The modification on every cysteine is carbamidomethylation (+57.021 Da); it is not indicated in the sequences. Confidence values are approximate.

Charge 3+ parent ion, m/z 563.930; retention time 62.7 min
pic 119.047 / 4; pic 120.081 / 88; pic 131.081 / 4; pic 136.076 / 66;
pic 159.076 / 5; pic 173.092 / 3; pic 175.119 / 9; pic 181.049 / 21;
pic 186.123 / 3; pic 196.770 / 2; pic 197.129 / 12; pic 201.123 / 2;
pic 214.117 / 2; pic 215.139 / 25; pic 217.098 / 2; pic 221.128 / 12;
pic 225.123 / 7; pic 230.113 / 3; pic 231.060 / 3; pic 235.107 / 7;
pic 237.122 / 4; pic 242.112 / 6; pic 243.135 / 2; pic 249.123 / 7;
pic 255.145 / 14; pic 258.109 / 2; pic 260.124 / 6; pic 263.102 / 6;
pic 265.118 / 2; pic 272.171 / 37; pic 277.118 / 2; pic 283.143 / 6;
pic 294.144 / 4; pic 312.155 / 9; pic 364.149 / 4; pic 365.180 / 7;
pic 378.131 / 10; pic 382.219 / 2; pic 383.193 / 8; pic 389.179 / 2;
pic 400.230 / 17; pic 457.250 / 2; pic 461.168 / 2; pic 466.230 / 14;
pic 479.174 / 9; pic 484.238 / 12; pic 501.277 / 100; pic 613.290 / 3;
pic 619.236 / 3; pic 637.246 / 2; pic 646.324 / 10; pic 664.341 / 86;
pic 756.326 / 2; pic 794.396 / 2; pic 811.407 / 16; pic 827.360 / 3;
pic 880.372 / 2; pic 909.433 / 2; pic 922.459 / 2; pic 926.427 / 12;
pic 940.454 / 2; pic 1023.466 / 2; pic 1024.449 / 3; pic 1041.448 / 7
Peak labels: {"120.081": "imm(F)", "131.081": "SA-CO internal", "136.076": "imm(Y)", "159.076": "SA internal", "173.092": "AT internal", "175.119": "y1", "201.123": "LS internal", "215.139": "a2", "221.128": "TF-CO internal", "225.123": "b2-H2O", "230.113": "TQ internal", "231.060": "DD internal", "235.107": "FD-CO internal", "237.122": "YT-CO internal", "242.112": "SAT-H2O internal", "243.135": "b2", "249.123": "TF internal", "255.145": "y2-NH3", "260.124": "SAT internal", "263.102": "FD internal", "265.118": "YT internal", "272.171": "y2", "312.155": "b3-H2O", "364.149": "TFD internal", "378.131": "FDD internal", "382.219": "y3-H2O", "383.193": "b4-H2O", "400.230": "y3", "479.174": "TFDD internal", "484.238": "b5-H2O", "501.277": "y4", "646.324": "y5-H2O", "664.341": "y5", "811.407": "y6", "926.427": "y7"}
First choice: ELSATFDDFYTQPR (confidence 99%)
Explained intensity: 83%
Protein: Catalase (SMACR_06468, A0A8S8ZN54)
Protein positions: 470-483
Measured neutral mass: 1688.768 Da
Stretches of unproven order: E1-L2, S3-D7

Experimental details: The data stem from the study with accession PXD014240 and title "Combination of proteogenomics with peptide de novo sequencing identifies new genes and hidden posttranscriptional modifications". Material from Sordaria macrospora was analysed. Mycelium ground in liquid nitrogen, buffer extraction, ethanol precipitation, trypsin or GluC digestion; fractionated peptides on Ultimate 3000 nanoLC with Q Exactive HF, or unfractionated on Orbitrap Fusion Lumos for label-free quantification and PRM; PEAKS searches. Conditions of this sample: strain: R19027 (wild type); genotype: wild type; genome: PRJNA391581; material: mycelium; time: 7 days; medium: BMM liquid medium; method: trypsin digestion, pH 8. Digestion enzyme: trypsin.